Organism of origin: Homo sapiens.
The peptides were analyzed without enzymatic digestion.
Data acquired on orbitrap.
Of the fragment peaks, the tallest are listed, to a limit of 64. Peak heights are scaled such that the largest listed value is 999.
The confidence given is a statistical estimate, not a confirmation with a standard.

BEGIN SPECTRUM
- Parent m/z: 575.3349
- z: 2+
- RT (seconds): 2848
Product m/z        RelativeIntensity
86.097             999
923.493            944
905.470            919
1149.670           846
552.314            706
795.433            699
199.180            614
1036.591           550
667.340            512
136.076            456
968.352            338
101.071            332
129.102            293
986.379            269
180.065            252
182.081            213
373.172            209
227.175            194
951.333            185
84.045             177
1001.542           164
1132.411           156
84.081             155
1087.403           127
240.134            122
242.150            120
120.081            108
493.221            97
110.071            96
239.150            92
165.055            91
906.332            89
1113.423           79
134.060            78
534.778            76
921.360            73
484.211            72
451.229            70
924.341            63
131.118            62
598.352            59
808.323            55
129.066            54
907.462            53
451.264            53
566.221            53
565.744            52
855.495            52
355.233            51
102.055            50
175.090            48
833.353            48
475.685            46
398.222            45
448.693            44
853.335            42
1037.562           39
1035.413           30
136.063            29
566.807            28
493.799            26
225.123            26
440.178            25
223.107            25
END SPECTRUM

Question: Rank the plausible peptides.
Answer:
1) ILQKDTRLY (99%)

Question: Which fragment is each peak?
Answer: 86.097 immonium L/I, 923.493 y7, 552.314 y4, 795.433 y6, 199.180 a2, 667.340 y5, 136.076 immonium Y, 101.071 immonium Q, 182.081 y1, 227.175 b2, 84.045 immonium Q-NH3, 84.081 immonium K-NH3, 242.150 internal LQ, 598.352 b5, 451.264 y3, 855.495 b7, 355.233 b3, 398.222 y6(2+)

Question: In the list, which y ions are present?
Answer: y1, y3, y4, y5, y6 and y7.

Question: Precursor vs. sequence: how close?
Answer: Theoretical m/z = 575.3350, thus error = -0.1 ppm.

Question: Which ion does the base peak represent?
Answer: Ion immonium L/I is the peak at m/z 86.097: the immonium ion of leucine or isoleucine.